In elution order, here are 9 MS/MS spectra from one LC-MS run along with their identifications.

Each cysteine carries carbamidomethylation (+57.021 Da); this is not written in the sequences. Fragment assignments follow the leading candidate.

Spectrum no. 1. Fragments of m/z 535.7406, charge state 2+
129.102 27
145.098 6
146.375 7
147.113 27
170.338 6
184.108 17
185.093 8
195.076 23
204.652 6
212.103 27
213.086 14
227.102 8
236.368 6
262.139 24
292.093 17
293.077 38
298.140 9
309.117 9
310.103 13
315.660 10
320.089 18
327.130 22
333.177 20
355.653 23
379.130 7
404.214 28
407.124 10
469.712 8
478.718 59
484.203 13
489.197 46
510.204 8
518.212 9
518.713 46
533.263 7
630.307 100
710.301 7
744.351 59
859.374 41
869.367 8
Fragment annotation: y1+ at 147.113, y2+ at 262.139, y3+ at 333.177, y4+ at 404.214, y5+ at 533.263, y6+ at 630.307, y6++ at 315.660, y7+ at 744.351, y8+ at 859.374, y9++ at 478.718, b2+ at 212.103, b3+ at 327.130, y1-H2O+ at 129.102, y9-H2O++ at 469.712, b2-NH3+ at 195.076, b3-H2O+ at 309.117, b3-NH3+ at 310.103, a2+ at 184.108, int(PD-CO) at 185.093, int(PD) at 213.086, int(PE) at 227.102, int(PEA) at 298.140, int(PEAAD) at 484.203
Assignment: NPDNPEAADK
Confidence: near certain
Molecular formula: C43H67N13O19
Calculated monoisotopic mass: 1069.4676 Da
Intensity explained: 68%

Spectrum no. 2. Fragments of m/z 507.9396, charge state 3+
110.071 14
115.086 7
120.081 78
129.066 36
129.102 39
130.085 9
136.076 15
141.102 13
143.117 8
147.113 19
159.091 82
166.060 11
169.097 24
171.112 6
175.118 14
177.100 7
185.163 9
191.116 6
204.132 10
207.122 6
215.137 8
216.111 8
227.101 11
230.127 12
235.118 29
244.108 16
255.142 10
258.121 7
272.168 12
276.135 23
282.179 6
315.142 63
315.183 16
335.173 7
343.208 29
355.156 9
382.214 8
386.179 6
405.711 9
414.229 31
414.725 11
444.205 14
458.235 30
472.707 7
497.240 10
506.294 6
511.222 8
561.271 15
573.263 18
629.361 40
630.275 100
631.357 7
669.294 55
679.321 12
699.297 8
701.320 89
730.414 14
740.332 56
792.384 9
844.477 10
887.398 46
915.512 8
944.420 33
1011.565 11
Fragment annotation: y1+ at 147.113, y5+ at 629.361, y5++ at 315.183, y6+ at 730.414, y9+ at 1011.565, y9++ at 506.294, b4+ at 511.222, b6+ at 679.321, b7+ at 792.384, y1-H2O+ at 129.102, y1-NH3+ at 130.085, imm Y at 136.076
Assignment: SYPYPALTPEQKK
Confidence: very likely
Molecular formula: C71H108N16O21
Calculated monoisotopic mass: 1520.7875 Da
Intensity explained: 15%
Source protein: Fructose-bisphosphate aldolase (Aldoart2, A6ZI47)
Protein's organism: Mus musculus

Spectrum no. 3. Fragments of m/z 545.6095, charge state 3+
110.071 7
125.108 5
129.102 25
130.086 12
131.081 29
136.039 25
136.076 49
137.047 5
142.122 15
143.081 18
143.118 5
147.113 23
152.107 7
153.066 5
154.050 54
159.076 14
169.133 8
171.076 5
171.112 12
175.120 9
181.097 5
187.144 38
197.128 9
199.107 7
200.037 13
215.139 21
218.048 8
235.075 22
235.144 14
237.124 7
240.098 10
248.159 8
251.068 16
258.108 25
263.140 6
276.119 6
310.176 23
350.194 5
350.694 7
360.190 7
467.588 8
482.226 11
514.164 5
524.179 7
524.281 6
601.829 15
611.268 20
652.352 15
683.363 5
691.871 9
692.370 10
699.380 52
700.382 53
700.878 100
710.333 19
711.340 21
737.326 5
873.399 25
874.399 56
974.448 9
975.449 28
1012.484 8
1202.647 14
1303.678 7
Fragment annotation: y1+ at 147.113, y2+ at 248.159, y12+ at 1202.647, y12++ at 601.829, y13++ at 652.352, y14++ at 700.878, y14+++ at 467.588, b2+ at 235.075, y1-H2O+ at 129.102, y1-NH3+ at 130.086, y14-H2O++ at 691.871, y14-NH3++ at 692.370, b2-CH4SO+ at 171.076, prec-CH4SO+++ at 524.281
Assignment: SM[Oxidation]PTSGALDRVANATK
Confidence: very likely
Molecular formula: C66H115N21O25S
Calculated monoisotopic mass: 1633.8094 Da
Intensity explained: 25%
Source protein: Phosphoglucomutase-1 (Pgm1, Q9D0F9)
Protein's organism: Mus musculus
Likely also present: LTYVEGDYK, 2+, precursor 544.27. Ions: b2+ at 215.139, y2+ at 310.176, y4+ at 482.226, y5+ at 611.268, y6+ at 710.333, y7+ at 873.399, y8+ at 974.448

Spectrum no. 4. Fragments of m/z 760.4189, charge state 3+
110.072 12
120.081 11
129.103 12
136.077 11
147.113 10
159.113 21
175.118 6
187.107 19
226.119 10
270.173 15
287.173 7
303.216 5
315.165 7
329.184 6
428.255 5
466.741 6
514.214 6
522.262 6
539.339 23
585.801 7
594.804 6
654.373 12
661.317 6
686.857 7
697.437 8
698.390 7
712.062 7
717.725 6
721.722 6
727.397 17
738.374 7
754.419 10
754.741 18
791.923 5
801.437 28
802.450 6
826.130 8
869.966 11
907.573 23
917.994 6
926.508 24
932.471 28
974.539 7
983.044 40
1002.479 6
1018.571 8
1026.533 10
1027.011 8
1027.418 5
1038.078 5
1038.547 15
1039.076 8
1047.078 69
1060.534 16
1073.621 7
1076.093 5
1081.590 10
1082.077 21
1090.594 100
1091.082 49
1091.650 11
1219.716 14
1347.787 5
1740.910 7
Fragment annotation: y1+ at 147.113, y2+ at 303.216, y4+ at 539.339, y4++ at 270.173, y5+ at 654.373, y6+ at 801.437, y7+ at 932.471, y7++ at 466.741, y8+ at 1060.534, y9++ at 594.804, y11++ at 686.857, y13++ at 791.923, y14++ at 869.966, y15++ at 926.508, y16++ at 983.044, y17++ at 1018.571, y18++ at 1047.078, y18+++ at 698.390, y19++ at 1090.594, y19+++ at 727.397, b2+ at 187.107, b4+ at 315.165, b5+ at 428.255, b7+ at 697.437, b9+ at 907.573, b11+ at 1091.650, b12+ at 1219.716, b13+ at 1347.787, b16+ at 1740.910, y1-H2O+ at 129.103, y8-NH3++ at 522.262, y9-H2O++ at 585.801, y15-NH3++ at 917.994, y16-NH3++ at 974.539, y18-H2O++ at 1038.078, y18-NH3++ at 1038.547, y19-H2O++ at 1081.590, y19-NH3++ at 1082.077, b3-H2O+ at 226.119, a2+ at 159.113, a4+ at 287.173, prec-H2O+++ at 754.419, prec-NH3+++ at 754.741, int(SGAL) at 329.184, imm H at 110.072, imm F at 120.081
Assignment: VSGALIRPLPSQQMFDHVRK
Confidence: near certain
Molecular formula: C101H167N31O27S
Calculated monoisotopic mass: 2278.2368 Da
Intensity explained: 81%
Source protein: Protein disulfide-isomerase TMX3 (Tmx3, Q8BXZ1)
Protein's organism: Mus musculus

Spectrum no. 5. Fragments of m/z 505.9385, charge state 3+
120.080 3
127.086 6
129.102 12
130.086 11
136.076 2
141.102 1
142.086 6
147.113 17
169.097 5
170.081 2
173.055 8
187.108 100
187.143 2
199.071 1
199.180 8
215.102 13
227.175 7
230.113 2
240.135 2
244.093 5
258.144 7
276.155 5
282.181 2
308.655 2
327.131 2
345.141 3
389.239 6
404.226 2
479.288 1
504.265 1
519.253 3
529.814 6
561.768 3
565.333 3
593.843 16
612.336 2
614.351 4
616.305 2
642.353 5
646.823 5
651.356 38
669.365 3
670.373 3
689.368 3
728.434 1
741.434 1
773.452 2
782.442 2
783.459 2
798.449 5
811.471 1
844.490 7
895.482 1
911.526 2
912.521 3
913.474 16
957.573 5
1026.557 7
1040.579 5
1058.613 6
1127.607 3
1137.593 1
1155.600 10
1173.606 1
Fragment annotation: y1+ at 147.113, y2+ at 276.155, y3+ at 389.239, y4+ at 504.265, y6+ at 773.452, y7+ at 844.490, y8+ at 957.573, y8++ at 479.288, y9+ at 1058.613, y9++ at 529.814, y10++ at 565.333, y11++ at 593.843, y12++ at 651.356, b2+ at 215.102, y1-H2O+ at 129.102, y1-NH3+ at 130.086, y2-H2O+ at 258.144, y12-H2O++ at 642.353, a2+ at 187.108, int(DG) at 173.055, int(GAT) at 230.113, int(DGA) at 244.093, int(DGAT) at 345.141
Assignment: DVDGATLARLDLEK
Confidence: near certain
Molecular formula: C64H110N18O24
Calculated monoisotopic mass: 1514.7940 Da
Intensity explained: 66%

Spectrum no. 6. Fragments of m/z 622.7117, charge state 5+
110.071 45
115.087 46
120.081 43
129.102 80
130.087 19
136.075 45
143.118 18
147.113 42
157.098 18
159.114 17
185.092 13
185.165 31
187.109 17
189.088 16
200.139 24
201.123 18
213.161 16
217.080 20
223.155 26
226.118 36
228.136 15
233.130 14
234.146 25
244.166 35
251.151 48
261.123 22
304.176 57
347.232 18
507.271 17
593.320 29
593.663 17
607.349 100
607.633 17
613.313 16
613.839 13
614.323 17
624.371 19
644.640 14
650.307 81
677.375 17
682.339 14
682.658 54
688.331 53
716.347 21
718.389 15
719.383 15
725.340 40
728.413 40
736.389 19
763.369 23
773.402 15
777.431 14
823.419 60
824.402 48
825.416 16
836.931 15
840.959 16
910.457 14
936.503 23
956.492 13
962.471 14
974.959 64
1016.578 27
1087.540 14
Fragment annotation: y1+ at 147.113, y2+ at 234.146, y3+ at 347.232, y5+ at 607.349, y5++ at 304.176, y6+ at 736.389, y7+ at 823.419, y8+ at 936.503, b2+ at 251.151, b5+ at 507.271, b8+ at 824.402, b17++ at 974.959, b17+++ at 650.307, b18+++ at 682.658, b19+++ at 725.340, y1-H2O+ at 129.102, y1-NH3+ at 130.087, y6-H2O+ at 718.389, a2+ at 223.155, int(TD-CO) at 189.088, int(LS) at 201.123, int(TD) at 217.080, int(PQ) at 226.118, int(PY-CO) at 233.130, int(PY) at 261.123, imm H at 110.071, imm Y at 136.075
Assignment: HLANATTDLMKLDHEEEPQLSEPYLSK
Confidence: very likely
Molecular formula: C135H213N35O47S
Calculated monoisotopic mass: 3108.5074 Da
Intensity explained: 58%

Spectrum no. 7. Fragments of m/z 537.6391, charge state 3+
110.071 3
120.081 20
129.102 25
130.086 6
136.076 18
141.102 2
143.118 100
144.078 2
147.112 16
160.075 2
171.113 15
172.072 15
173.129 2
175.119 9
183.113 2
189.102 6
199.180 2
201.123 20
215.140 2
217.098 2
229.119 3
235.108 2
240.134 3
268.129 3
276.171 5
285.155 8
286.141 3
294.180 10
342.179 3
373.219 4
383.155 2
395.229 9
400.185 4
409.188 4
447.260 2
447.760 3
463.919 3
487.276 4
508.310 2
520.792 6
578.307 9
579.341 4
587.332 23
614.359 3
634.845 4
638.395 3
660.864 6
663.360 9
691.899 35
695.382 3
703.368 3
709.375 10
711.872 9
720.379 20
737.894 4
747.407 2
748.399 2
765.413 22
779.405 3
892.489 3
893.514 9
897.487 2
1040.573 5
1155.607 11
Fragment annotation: y1+ at 175.119, y3+ at 373.219, y5+ at 614.359, y12++ at 691.899, b2+ at 229.119, a2+ at 201.123
Assignment: DIPARVTLMQLPTR
Confidence: very likely
Molecular formula: C70H123N21O20S
Calculated monoisotopic mass: 1609.8974 Da
Intensity explained: 13%

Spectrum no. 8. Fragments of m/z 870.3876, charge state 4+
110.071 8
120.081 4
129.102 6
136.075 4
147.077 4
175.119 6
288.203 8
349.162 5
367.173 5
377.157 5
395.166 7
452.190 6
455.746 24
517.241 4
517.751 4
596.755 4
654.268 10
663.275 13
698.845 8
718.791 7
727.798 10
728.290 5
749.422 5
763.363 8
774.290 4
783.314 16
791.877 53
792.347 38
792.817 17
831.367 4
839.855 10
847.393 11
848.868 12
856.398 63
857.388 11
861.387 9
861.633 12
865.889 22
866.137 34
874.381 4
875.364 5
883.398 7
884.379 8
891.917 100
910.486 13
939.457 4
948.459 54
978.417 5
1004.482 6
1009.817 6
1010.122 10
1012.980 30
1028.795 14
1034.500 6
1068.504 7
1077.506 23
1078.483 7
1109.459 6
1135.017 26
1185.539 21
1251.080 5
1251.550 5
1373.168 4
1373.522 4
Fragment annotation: y1+ at 175.119, y2+ at 288.203, y7+ at 910.486, y7++ at 455.746, y11++ at 698.845, y12++ at 763.363, y13++ at 791.877, y14++ at 856.398, y15++ at 891.917, y16++ at 948.459, y17++ at 1012.980, y18++ at 1077.506, y19++ at 1135.017, y20++ at 1185.539, y27+++ at 1028.795, b4+ at 395.166, b5+ at 452.190, b11+ at 1109.459, b13++ at 663.275, b14++ at 727.798, b16++ at 848.868, b17++ at 884.379, y14-H2O++ at 847.393, y15-NH3++ at 883.398, y16-H2O++ at 939.457, y18-H2O++ at 1068.504, b4-H2O+ at 377.157, b9-H2O+ at 831.367, b12-H2O++ at 596.755, b13-H2O++ at 654.268, b14-H2O++ at 718.791, b15-H2O++ at 783.314, b16-H2O++ at 839.855, a4+ at 367.173, prec-H2O++++ at 865.889, prec-NH3++++ at 866.137, int(GHGP) at 349.162, imm H at 110.071
Assignment: EAGHGPGKDEMTDEELAEGEEEIDHAERELR
Confidence: near certain
Molecular formula: C141H220N42O59S
Calculated monoisotopic mass: 3477.5226 Da
Intensity explained: 77%

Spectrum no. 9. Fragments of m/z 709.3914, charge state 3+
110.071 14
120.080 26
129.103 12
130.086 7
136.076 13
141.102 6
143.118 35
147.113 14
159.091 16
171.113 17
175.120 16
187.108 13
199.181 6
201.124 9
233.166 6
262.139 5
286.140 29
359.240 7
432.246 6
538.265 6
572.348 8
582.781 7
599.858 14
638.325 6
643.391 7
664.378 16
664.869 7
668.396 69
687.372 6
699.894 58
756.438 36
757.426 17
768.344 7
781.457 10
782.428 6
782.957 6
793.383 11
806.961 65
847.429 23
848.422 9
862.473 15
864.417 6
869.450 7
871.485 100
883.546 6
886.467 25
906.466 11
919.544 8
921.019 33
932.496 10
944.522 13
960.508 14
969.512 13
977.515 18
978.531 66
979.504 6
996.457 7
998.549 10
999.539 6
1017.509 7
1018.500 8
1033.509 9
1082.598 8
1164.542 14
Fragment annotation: y1+ at 175.120, y10++ at 599.858, y11++ at 664.378, y12++ at 699.894, y13++ at 756.438, y14++ at 806.961, y15++ at 871.485, y16++ at 921.019, y17++ at 978.531, b2+ at 171.113, b3+ at 286.140, y8-NH3+ at 919.544, y15-H2O++ at 862.473, b17-NH3++ at 932.496, a2+ at 143.118, imm Y at 136.076
Assignment: GIDVETIAEVYPIRVQPAR
Confidence: near certain
Molecular formula: C95H156N26O29
Calculated monoisotopic mass: 2125.1532 Da
Intensity explained: 50%
Source protein: Phosphorylase b kinase regulatory subunit alpha, skeletal muscle isoform (Phka1, P18826)
Protein's organism: Mus musculus
Likely also present: CRLFVGNLPADITEDEFK, 3+, precursor 708.69. Ions: y1+ at 147.113, y6+ at 768.344, b7+ at 847.429, b8+ at 960.508, y8+ at 996.457, y10+ at 1164.542

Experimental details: Species listed for the study: Homo sapiens and Mus musculus. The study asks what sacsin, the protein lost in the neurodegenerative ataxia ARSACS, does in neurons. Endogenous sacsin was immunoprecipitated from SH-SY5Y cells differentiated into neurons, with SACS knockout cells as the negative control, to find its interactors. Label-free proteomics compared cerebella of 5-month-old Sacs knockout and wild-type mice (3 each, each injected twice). Sample details: strain: C57BL/6; material: cerebellum; genotype: Sacs knockout; extract: whole tissue lysate (8 M urea); method: Orbitrap Exploris 480. Digestion of the proteins employed trypsin. Ion dissociation was performed by HCD.